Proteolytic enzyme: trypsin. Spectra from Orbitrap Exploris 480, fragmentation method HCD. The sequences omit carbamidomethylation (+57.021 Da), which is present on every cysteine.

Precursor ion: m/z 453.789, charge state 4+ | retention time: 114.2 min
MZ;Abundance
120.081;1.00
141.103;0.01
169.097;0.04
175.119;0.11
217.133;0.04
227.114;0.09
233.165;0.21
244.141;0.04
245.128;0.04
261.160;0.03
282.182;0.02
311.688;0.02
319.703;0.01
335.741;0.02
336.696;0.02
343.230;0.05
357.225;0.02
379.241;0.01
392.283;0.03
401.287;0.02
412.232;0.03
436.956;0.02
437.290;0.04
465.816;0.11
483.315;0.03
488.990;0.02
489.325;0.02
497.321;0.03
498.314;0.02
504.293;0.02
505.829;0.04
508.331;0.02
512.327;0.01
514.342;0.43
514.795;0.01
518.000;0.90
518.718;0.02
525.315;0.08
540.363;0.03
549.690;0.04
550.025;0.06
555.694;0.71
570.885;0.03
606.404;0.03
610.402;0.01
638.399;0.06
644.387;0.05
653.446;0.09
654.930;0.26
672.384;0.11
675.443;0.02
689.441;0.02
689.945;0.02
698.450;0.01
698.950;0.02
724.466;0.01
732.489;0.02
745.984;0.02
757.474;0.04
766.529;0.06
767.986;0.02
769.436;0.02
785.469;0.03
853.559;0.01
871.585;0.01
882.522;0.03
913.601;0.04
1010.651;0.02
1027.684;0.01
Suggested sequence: FLSRPALPFILRLLR, 0.99
Explained intensity: 87%; Cleavages seen: 12 of 14; Precursor neutral mass: 1811.127 Da; Order not shown by the fragments: L11-R12
Labelled peaks:
mz,ion
120.081,imm. F
141.103,int. PA-CO
169.097,int. PA
175.119,y1
217.133,int. PF-CO
233.165,a2
244.141,int. SR
245.128,int. PF
261.160,b2
282.182,int. PAL
335.741,y5^2
336.696,b6^2
343.230,y8^3
357.225,int. LSR
392.283,y6^2
401.287,y3
412.232,int. SRPA
436.956,y11^3
465.816,y7^2
488.990,y12^3
489.325,y12^3 M+1
504.293,b4
505.829,y8-NH3^2
514.342,y8^2
518.000,y13^3
540.363,y4-NH3
555.694,y14^3
570.885,y9^2
606.404,y10^2
644.387,a6
653.446,y5-NH3
654.930,y11^2
672.384,b6
724.466,y12-NH3^2
757.474,a7
766.529,y6-NH3
767.986,y13-NH3^2
785.469,b7
882.522,b8
913.601,y7-NH3
1010.651,y8-NH3
1027.684,y8